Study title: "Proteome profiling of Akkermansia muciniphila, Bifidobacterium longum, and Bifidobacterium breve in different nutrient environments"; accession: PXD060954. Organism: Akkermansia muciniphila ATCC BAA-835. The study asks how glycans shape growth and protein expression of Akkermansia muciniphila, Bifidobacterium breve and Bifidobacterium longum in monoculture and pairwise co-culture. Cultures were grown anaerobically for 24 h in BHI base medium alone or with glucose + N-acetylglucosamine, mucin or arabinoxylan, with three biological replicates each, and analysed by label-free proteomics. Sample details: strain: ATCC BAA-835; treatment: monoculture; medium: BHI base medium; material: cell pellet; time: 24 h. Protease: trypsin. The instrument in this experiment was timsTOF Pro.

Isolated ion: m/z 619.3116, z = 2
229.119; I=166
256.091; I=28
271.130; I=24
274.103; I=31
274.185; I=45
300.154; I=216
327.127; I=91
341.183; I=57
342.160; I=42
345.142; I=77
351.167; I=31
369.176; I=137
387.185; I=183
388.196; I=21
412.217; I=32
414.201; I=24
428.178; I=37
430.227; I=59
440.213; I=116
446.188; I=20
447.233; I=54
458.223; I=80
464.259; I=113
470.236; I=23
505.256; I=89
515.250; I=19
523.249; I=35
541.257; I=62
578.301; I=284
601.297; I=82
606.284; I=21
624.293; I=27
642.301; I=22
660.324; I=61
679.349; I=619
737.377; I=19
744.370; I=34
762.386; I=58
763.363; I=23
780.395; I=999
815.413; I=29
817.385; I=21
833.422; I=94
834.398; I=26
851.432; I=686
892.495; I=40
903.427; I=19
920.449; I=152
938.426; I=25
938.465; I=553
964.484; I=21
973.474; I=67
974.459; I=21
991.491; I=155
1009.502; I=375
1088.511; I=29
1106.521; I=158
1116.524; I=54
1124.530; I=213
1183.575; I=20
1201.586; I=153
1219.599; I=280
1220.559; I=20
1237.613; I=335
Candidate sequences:
- LDASATTNW(kyn)VR, 0.90
Mods: oxidation to kynurenine on W9
Formula: C52H84N16O19
Share of listed intensity explained: 81%
Bonds covered: 9 of 10
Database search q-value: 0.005
Protein match: Superoxide dismutase (Amuc_1592, B2ULM5)
Location: 68-78
Species: Akkermansia muciniphila
Observed mass: 1236.609 Da
Order not fixed by the main ion series: V10-R11
Fragment annotation:
y6 780.395
y7 851.432
y5 679.349
y8 938.465
y9 1009.502
p 1237.613
y4 578.301
b3 300.154
y10 1124.530
b4 387.185
b2 229.119
y10-18 1106.521
y9-18 991.491
y8-18 920.449
b4-18 369.176
b5-18 440.213
y3 464.259
y7-18 833.422
y9^2 505.256
b5 458.223
internal-DASA 345.142
b6-18 541.257
b7 660.324
a5 430.227
y6-18 762.386
y3-17 447.233
y2 274.185
internal-DAS 274.103
internal-DAS-18 256.091
y7-17 834.398
y6-17 763.363
b7-18 642.301